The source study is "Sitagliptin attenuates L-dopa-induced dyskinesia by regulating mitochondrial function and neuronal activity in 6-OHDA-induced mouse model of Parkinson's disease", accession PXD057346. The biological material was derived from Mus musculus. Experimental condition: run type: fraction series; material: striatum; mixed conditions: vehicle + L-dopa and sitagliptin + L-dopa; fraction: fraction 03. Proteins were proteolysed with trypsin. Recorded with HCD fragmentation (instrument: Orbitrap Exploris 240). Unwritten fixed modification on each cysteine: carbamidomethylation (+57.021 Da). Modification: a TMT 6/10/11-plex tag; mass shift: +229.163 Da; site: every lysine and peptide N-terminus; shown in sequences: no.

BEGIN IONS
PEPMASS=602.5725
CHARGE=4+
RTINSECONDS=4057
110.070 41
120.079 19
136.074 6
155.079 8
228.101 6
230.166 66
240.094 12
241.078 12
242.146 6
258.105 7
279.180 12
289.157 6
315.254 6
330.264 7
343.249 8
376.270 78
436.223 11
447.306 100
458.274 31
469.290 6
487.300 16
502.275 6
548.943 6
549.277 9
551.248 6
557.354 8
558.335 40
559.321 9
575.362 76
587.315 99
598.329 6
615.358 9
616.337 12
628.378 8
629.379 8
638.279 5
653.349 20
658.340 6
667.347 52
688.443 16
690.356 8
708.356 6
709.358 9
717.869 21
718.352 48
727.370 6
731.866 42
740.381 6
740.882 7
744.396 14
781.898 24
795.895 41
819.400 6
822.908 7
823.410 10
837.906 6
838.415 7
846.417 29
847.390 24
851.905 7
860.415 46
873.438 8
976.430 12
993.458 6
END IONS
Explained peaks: whole tag at 230.166; EQ-H2O internal at 240.094; LQ internal at 242.146; EQ internal at 258.105; a1 at 315.254; b1 at 343.249; y1 at 376.270; y2 at 447.306; b2 at 458.274; EK-H2O internal at 469.290; EK internal at 487.300; y3-H2O at 557.354; y3-NH3 at 558.335; a3 at 559.321; y3 at 575.362; b3 at 587.315; EEK-H2O internal at 598.329; KEQ internal at 615.358; EEK internal at 616.337; b7-H2O(2+) at 658.340; b7(2+) at 667.347; y4 at 688.443; a4 at 690.356; b4 at 718.352; b8(2+) at 731.866; EKEQ internal at 744.396; b9(2+) at 795.895; a5 at 819.400; b5 at 847.390; b10-NH3(2+) at 851.905; b10(2+) at 860.415; b6 at 976.430
Top candidate: IDEMEEKEQELQAK
Conf.: 99%
Alternative assignments: none found
Elemental formula: C95[13C]12H178N21[15N]3O35S | Matched intensity: 72% | Source protein: Sarcolemmal membrane-associated protein (Slmap, Q3URD3) | Species: Mus musculus | Neutral mass: 2406.261 Da | Stretches of unproven order: none